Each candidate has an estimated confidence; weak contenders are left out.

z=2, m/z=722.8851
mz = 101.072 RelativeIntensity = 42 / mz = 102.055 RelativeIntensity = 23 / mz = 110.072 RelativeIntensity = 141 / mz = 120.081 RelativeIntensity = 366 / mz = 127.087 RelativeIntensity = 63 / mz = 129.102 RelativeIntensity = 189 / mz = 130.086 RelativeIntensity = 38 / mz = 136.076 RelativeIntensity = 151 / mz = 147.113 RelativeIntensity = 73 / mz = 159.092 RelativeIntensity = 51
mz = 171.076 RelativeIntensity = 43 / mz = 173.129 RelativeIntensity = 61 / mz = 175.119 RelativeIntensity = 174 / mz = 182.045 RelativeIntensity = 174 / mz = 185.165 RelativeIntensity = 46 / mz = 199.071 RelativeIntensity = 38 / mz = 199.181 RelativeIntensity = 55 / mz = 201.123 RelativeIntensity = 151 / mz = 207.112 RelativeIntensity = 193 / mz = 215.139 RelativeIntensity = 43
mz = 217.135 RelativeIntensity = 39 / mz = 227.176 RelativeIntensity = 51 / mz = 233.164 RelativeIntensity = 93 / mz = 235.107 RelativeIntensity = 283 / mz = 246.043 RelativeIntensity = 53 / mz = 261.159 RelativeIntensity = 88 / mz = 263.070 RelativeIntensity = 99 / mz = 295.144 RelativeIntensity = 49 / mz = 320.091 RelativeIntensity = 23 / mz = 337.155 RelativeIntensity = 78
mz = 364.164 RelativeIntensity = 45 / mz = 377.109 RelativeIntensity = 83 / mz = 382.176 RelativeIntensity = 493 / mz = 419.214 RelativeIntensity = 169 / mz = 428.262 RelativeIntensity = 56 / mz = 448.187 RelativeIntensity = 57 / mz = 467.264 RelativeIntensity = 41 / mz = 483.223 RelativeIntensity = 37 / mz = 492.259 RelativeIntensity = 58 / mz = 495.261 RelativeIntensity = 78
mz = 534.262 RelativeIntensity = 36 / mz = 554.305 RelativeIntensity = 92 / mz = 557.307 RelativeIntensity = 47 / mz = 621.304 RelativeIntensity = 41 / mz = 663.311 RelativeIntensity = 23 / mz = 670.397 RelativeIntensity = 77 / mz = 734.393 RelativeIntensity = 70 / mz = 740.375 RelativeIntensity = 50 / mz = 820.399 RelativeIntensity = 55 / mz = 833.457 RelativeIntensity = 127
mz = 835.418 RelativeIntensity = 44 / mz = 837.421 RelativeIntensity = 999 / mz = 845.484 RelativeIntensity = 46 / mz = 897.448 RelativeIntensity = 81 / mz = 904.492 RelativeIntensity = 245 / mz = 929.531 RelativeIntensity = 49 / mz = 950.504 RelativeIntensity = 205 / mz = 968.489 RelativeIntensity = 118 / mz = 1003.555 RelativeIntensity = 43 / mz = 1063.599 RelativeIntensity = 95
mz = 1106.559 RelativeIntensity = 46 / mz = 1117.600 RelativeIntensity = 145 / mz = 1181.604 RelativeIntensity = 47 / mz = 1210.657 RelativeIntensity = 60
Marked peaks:
m/z 102.055: E immonium
m/z 110.072: H immonium
m/z 120.081: F immonium
m/z 175.119: y1
m/z 199.181: int(LL-28)
m/z 207.112: a2
m/z 227.176: int(LL)
m/z 233.164: int(FL-28)
m/z 235.107: b2
m/z 261.159: int(FL)
m/z 295.144: int(FF)
m/z 364.164: b3-18
m/z 382.176: b3
m/z 419.214: y7^2
m/z 467.264: a4
m/z 495.261: b4
m/z 554.305: y4
m/z 663.311: int(PGEHLE)
m/z 740.375: y6
m/z 820.399: y7-17
m/z 837.421: y7
m/z 950.504: y8
m/z 1063.599: y9
m/z 1210.657: y10
Proposed sequence: SFFLLPGEHLER (0.99)
Calculated monoisotopic mass: 1443.7510 Da
Error: +3.2 ppm
Cleavages seen: 7 of 11
Species: Dreissena polymorpha

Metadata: The sample is from Dreissena polymorpha. Protein cleavage by trypsin. Spectrometer: Q Exactive.